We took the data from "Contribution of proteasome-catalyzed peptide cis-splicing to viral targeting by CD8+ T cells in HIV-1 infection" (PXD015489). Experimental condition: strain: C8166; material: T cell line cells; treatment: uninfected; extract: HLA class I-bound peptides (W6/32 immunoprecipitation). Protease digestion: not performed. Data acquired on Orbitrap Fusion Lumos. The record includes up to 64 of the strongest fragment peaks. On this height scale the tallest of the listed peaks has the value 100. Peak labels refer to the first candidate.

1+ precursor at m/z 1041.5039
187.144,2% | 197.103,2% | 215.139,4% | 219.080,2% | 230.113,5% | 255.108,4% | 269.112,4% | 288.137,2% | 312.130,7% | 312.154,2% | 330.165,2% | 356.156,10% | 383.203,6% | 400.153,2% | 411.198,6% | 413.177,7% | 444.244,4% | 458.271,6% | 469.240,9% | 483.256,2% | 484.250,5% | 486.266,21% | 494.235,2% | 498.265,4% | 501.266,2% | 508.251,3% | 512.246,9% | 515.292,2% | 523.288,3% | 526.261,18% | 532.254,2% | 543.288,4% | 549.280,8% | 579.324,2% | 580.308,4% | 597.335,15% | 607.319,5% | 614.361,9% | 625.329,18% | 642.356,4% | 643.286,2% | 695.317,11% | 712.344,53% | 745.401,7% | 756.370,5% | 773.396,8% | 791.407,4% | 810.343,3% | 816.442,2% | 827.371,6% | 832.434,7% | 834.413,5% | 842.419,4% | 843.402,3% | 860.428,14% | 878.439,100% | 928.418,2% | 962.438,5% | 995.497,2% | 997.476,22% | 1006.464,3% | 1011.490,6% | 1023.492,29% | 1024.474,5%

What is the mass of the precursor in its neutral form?
1040.497 Da, calculated as (m/z − 1.00728) × 1.

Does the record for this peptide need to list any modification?
No modifications to list.

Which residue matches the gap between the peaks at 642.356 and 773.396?
The spacing of 131.040 matches methionine (M), whose residue mass is 131.040.

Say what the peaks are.
a2	187.14
b2	215.14
int. MS	219.08
y2	269.11
int. GVM	288.14
b3	330.17
y3	400.15
a4	458.27
b4-NH3	469.24
b4	486.27
a5	515.29
b5-NH3	526.26
b5	543.29
a6	614.36
b6-NH3	625.33
b6	642.36
y6-NH3	695.32
y6	712.34
a7	745.40
b7-NH3	756.37
b7	773.40
y7-NH3	810.34
y7	827.37
a8	832.43
b8-H2O	842.42
b8-NH3	843.40
b8	860.43
y8	928.42
p-H2O	1023.49
p-NH3	1024.47

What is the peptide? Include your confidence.
LTDRGVMSY
Probability: 0.99

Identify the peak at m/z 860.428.
The peak at m/z 860.428 belongs to b8, i.e. the first 8 residues (LTDRGVMS), charge 1+.

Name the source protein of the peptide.
Interferon regulatory factor 3 (IRF3, Q14653), residues 252 to 260.

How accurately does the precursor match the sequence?
The calculated m/z is 1041.5034, so the error is +0.5 ppm.

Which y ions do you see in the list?
y2, y3, y6, y7 and y8.